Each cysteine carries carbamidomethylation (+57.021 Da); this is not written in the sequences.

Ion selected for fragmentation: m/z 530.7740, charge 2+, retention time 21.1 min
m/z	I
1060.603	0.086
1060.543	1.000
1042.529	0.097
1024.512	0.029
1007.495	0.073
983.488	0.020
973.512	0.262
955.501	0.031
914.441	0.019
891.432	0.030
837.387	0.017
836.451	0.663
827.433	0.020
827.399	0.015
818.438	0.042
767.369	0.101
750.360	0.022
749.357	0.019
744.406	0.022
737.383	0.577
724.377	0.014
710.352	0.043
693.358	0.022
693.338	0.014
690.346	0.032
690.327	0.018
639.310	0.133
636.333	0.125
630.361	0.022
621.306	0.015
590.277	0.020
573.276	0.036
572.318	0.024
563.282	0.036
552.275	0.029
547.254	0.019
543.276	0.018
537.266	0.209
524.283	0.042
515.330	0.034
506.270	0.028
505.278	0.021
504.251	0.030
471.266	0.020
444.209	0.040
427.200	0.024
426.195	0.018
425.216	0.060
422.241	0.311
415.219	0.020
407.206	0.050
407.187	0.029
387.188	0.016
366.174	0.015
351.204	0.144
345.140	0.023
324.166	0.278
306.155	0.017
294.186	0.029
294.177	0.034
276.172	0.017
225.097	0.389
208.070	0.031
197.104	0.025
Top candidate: SHVTVDAGFK, secure, 99%
Mods: none; Formula: C47H73N13O15; Calculated mass: 1059.5349 Da; Intensity explained: 82%; Protein: Alanine racemase (CCNA_03204, A0A0H3CCM6); Position in protein: 280-289; Protein's organism: Caulobacter vibrioides; Measured neutral mass: 1059.533 Da
Marked peaks:
ion	m/z
a2	197.104
b2	225.097
y2-H2O	276.172
y2	294.177
b3-H2O	306.155
b3	324.166
y3	351.204
int(TVDA)	387.188
b4-H2O	407.206
int(VTVD)	415.219
y4	422.241
b4	425.216
b5-H2O	506.270
b5	524.283
y5	537.266
b6-H2O	621.306
y6	636.333
b6	639.310
b7	710.352
y7	737.383
b8-H2O	749.357
b8	767.369
y8-H2O	818.438
y8	836.451
b9	914.441
y9-H2O	955.501
y9	973.512
precursor	1060.543

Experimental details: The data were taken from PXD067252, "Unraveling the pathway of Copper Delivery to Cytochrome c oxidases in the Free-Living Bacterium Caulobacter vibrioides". Sample origin: Caulobacter vibrioides NA1000. Sample details: strain: NA1000; material: whole cells. Peptides were generated by digestion with trypsin. Run on timsTOF Pro.